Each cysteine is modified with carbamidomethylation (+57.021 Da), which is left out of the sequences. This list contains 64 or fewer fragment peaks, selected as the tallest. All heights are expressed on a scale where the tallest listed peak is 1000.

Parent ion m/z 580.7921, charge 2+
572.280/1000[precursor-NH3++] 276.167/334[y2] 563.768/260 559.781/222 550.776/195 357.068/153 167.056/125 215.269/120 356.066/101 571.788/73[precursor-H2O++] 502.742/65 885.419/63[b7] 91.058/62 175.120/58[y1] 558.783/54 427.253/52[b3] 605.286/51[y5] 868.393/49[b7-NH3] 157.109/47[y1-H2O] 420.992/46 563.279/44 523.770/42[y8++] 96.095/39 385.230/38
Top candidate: NRREEAETR (very strong)
Mods: none
Chemical formula: C44H77N19O18
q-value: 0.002
Precursor neutral mass: 1159.570 Da
Residues whose order the peaks leave open: E5-E7

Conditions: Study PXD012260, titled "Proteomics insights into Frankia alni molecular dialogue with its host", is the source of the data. The biological source of the sample is Frankia alni ACN14a. Sample conditions: strain: ACN14a. Proteins were subjected to digestion with trypsin. Measurements were performed with Q Exactive as the instrument.